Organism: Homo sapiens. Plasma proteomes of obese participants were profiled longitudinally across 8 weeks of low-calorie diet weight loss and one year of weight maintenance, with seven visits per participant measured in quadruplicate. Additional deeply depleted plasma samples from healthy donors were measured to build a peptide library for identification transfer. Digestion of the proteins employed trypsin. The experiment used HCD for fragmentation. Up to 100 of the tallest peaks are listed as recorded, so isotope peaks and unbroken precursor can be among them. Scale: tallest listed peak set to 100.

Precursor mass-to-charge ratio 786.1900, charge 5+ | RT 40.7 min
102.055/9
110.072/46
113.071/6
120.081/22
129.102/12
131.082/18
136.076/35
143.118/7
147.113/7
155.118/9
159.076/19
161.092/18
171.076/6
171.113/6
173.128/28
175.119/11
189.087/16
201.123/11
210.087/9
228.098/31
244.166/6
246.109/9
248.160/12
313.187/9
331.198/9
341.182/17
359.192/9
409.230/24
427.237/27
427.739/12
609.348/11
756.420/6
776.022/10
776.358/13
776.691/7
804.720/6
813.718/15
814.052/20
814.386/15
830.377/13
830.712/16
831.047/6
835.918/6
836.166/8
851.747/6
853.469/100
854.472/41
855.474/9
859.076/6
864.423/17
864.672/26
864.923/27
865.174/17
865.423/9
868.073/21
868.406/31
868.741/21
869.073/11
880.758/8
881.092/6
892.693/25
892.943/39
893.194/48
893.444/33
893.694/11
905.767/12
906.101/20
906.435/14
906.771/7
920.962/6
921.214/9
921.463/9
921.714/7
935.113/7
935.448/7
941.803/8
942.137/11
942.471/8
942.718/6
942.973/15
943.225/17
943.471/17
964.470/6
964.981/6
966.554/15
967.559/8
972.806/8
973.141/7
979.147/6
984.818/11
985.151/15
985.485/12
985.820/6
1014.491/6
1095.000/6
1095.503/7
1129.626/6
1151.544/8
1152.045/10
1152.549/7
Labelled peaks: 102.055 imm(E); 110.072 imm(H); 120.081 imm(F); 131.082 a2; 136.076 imm(Y); 159.076 b2; 175.119 y1; 228.098 b3-H2O; 246.109 b3; 331.198 a4; 341.182 b4-H2O; 359.192 b4; 409.230 y3; 427.237 y7²⁺; 427.739 y7²⁺+i; 609.348 y5; 756.420 y6; 853.469 y7; 854.472 y7+i; 855.474 y7+2i; 966.554 y8; 967.559 y8+i; 1129.626 y9
Potential peptides:
1) ASSIIDELFQDRFFTREPQDTYHYLPFSLPHR selected as M+1 [0.40]
2) ASSIIDELFQ[Deamidated]DRFFTREPQDTYHYLPFSLPHR [0.30]
3) ASSIIDELFQDRFFTREPQ[Deamidated]DTYHYLPFSLPHR [0.15]
Protein: Clusterin (CLU, P10909); Position in protein: 183-214; Protein's organism: Homo sapiens; Precursor neutral mass: 3925.914 Da (M+1 peak)